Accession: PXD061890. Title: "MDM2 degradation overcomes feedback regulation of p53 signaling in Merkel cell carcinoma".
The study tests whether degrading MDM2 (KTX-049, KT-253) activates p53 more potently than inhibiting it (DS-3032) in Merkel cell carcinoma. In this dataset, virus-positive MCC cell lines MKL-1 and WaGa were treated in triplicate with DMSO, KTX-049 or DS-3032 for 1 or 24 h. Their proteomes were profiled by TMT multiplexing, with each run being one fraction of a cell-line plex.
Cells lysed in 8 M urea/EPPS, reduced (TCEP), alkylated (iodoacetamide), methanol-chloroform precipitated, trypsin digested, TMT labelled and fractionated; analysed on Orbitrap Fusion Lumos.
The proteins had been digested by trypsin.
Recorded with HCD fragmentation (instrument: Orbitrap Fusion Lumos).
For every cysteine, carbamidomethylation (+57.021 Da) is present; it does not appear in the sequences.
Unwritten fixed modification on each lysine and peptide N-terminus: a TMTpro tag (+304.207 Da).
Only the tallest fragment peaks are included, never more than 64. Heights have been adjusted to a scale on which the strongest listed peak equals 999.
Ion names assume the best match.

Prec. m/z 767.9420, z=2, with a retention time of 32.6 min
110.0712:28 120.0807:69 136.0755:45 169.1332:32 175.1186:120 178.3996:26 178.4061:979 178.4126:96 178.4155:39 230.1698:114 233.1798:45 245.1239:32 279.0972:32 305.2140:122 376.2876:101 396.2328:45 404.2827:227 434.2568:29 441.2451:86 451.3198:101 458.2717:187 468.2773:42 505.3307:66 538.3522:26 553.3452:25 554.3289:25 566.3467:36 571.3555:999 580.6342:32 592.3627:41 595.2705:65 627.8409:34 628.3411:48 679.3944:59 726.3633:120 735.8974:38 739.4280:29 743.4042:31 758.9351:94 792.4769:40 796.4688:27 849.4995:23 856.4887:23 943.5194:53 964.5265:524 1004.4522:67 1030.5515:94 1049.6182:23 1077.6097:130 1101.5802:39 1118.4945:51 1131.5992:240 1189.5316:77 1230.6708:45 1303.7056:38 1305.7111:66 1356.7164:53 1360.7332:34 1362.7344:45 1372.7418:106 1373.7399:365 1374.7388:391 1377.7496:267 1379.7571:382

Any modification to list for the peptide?
Modifications to report: none.

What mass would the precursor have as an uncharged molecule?
With 1.00728 as the proton mass, (m/z − 1.00728) × 2 = 1533.869 Da.

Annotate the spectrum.
mz,ion
175.1186,y1
245.1239,y2-NH3
305.2140,whole tag
376.2876,a1
404.2827,b1
441.2451,y4-NH3
458.2717,y4
505.3307,b2
553.3452,y5-H2O
554.3289,y5-NH3
571.3555,y5
592.3627,b3
679.3944,b4
743.4042,y7
758.9351,precursor-H2O++
792.4769,b5
849.4995,b6
856.4887,y8
943.5194,y9
964.5265,b7
1030.5515,y10
1049.6182,a8
1077.6097,b8
1131.5992,y11

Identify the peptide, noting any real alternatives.
1. VTSSLGDIPVSR 0.99

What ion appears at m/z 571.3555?
mz=571.3555; ion=y5; description=the last 5 residues (IPVSR), charge 1+

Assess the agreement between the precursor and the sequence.
The calculated m/z is 767.9416, so the error is +0.5 ppm.